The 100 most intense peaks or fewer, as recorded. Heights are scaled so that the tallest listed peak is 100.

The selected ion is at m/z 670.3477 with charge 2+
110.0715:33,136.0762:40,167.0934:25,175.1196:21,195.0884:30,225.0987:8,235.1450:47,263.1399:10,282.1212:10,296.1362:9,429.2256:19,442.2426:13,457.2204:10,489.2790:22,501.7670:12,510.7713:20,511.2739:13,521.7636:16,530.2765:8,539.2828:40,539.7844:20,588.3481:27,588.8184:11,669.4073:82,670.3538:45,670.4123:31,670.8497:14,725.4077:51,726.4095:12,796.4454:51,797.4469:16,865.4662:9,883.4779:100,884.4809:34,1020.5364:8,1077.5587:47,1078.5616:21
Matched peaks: 175.12 y1 +R | 489.28 y4 +TNV | 588.35 y5 +V | 725.41 y6 +H | 796.45 y7 +A | 883.48 y8 +S | 442.24 y8 2+ | 1020.54 y9 +H | 510.77 y9 2+ | 1077.56 y10 +G | 539.28 y10 2+ | 588.82 y11 2+ +V | 263.14 b2 +YV | 457.22 b4 +GH | 865.47 y8-H2O | 501.77 y9-H2O 2+ | 530.28 y10-H2O 2+ | 235.15 a2 | 429.23 a4 | 670.35 prec 2+ | 167.09 internal-GH-CO | 195.09 internal-GH | 225.10 internal-HS | 282.12 internal-GHS | 296.14 internal-HSA | 110.07 immonium H | 136.08 immonium Y | 511.27 y9 2+ M+1 | 539.78 y10 2+ M+1 | 670.85 prec 2+ M+1 | 726.41 y6 M+1 | 797.45 y7 M+1 | 884.48 y8 M+1 | 1078.56 y10 M+1
Sequences that fit:
- YVGHSAHVTNVR [near certain]
Mods: none
Molecular formula: C58H90N20O17
Calculated monoisotopic mass: 1338.6793 Da
Mass error: +1.2 ppm
Explained intensity: 87%
Bond coverage: 9 of 11
Protein: Echinoderm microtubule-associated protein-like 6 (EML6, Q6ZMW3)
Precursor neutral mass: 1338.681 Da
Residues whose order the peaks leave open: T9-V11

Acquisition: Organism(s): Homo sapiens. Conditions of this sample: clinical group: histologically normal; time: adult; material: frontal cortex; extract: basic reversed-phase peptide fractionation; method: basic reversed-phase fractionation, LTQ Orbitrap Elite; fraction: 01. Proteins were proteolysed with trypsin. Tandem mass spectra were obtained by HCD.